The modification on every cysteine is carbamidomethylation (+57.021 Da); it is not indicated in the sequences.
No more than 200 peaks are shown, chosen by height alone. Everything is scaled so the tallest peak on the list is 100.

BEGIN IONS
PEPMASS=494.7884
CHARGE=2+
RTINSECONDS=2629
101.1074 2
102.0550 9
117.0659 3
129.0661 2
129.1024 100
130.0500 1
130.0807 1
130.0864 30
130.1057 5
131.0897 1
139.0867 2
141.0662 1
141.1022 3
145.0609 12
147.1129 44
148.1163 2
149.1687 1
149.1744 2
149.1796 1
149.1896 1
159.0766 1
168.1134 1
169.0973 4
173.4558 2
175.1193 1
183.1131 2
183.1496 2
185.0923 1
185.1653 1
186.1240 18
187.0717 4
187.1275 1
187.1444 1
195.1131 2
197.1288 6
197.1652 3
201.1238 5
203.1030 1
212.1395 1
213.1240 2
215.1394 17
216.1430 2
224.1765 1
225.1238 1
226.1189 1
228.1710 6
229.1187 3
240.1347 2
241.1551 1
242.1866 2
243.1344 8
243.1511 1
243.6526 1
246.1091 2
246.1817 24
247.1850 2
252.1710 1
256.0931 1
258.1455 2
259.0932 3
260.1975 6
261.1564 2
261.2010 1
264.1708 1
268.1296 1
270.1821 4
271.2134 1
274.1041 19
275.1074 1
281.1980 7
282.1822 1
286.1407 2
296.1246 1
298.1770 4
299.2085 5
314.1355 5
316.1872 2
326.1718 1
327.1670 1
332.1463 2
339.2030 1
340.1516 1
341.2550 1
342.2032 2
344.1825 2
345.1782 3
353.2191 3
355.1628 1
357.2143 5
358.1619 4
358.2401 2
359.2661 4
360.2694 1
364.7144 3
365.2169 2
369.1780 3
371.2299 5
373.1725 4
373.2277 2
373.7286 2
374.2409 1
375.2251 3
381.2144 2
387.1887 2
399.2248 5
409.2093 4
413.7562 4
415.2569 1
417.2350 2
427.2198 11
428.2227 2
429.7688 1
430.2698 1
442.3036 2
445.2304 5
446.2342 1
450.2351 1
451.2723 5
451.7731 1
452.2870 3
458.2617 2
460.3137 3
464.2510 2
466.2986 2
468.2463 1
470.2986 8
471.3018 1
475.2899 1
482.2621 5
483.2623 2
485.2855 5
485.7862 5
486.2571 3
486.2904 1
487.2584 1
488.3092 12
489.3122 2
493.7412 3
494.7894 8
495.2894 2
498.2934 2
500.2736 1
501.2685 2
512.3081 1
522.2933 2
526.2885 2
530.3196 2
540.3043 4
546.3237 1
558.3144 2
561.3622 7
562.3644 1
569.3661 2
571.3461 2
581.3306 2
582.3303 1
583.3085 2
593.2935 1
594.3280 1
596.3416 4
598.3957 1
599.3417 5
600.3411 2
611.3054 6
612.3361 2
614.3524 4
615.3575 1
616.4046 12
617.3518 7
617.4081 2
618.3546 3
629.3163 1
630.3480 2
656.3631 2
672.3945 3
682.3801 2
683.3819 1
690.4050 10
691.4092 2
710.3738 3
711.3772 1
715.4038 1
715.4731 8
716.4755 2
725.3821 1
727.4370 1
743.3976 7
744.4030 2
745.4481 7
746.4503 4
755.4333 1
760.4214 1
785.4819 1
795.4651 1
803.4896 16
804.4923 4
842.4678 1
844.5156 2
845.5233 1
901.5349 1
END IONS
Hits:
  SGEVKLEVK: high, 99%
Modified residues: none
Chemical formula: C43H77N11O15
Mass error: +2.2 ppm
Bond coverage: 8 of 8
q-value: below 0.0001
Precursor neutral mass: 987.562 Da
Order taken from the database: none
Explained peaks: K immonium (101.11); E immonium (102.06); a2 (117.07); y1-H2O (129.10); y1-NH3 (130.09); y1-NH3 isotope (131.09); b2 (145.06); y1 (147.11); y1 isotope (148.12); y2-H2O (228.17); a3 (246.11); y2 (246.18); y2 isotope (247.19); b3-H2O (256.09); internal GEV-H2O (268.13); b3 (274.10); b3 isotope (275.11); internal GEV (286.14); internal VKL (341.26); internal LEV (342.20); a4 (345.18); internal KLE-H2O (353.22); b4-H2O (355.16); y3-H2O (357.21); y6^2 (358.24); internal KLE (371.23); b4 (373.17); y3 (375.23); y7-H2O^2 (413.76); y8^2 (451.27); y8^2 isotope (451.77); y4-H2O (470.30); y4-H2O isotope (471.30); y4 (488.31); y4 isotope (489.31); parent^2 (494.79); parent^2 isotope (495.29); b5 (501.27); b6-H2O (596.34); y5-H2O (598.40); b6 (614.35); b6 isotope (615.36); y5 (616.40); y5 isotope (617.41); a7 (715.40); y6 (715.47); y6 isotope (716.48); b7-H2O (725.38); b7 (743.40); b7 isotope (744.40); b8 (842.47); y7 (844.52); y7 isotope (845.52); y8 (901.53)
Probably co-isolated: GKLETTIVK [z=2] - b2 (186.12); b3 (299.21); y3 (359.27); y4 (460.31); y5 (561.36); b6 (630.35); y6 (690.41); y7 (803.49)

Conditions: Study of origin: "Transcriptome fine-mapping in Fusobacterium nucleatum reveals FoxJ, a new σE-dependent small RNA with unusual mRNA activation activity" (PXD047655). The biological source of the sample is Fusobacterium nucleatum subsp. nucleatum ATCC 23726. The proteins underwent trypsin digestion. Spectra from Orbitrap Fusion, fragmentation method HCD.